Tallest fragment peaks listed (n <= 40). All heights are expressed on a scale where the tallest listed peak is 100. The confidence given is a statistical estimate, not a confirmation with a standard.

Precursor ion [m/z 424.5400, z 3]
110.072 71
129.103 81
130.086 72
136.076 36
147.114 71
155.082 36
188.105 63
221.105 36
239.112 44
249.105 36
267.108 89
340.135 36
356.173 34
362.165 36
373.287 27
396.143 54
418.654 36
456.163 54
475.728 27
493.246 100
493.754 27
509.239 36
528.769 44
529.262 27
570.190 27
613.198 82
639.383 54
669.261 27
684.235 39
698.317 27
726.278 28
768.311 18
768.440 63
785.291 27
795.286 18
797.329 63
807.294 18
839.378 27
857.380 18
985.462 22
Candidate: NTAGC[+57.0215]EHELLK [firm, 99%]
Mods: carbamidomethylation on C5
Theoretical neutral mass: 1270.5976 Da
Error: +0.5 ppm
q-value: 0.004
Observed mass: 1270.598 Da
Peaks accounted for:
110.072 71 imm. H
129.103 81 y1-H2O
130.086 72 y1-NH3
136.076 36 n/a
147.114 71 y1
155.082 36 n/a
188.105 63 a2
221.105 36 n/a
239.112 44 n/a
249.105 36 n/a
267.108 89 n/a
340.135 36 n/a
356.173 34 n/a
362.165 36 n/a
373.287 27 y3
396.143 54 n/a
418.654 36 n/a
456.163 54 n/a
475.728 27 n/a
493.246 100 y8(2+)
493.754 27 n/a
509.239 36 internal EHEL
528.769 44 y9(2+)
529.262 27 n/a
570.190 27 n/a
613.198 82 n/a
639.383 54 y5
669.261 27 n/a
684.235 39 n/a
698.317 27 n/a
726.278 28 n/a
768.311 18 n/a
768.440 63 y6
785.291 27 n/a
795.286 18 n/a
797.329 63 n/a
807.294 18 n/a
839.378 27 n/a
857.380 18 n/a
985.462 22 y8

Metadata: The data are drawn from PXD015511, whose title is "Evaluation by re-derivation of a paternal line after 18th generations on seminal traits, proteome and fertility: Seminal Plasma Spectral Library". Material from Oryctolagus cuniculus was analysed. Recorded for this sample: strain: paternal line R; material: seminal plasma; extract: 1D SDS-PAGE gel slices, in-gel trypsin digest. Proteolytic enzyme: trypsin. Acquired on TripleTOF 5600.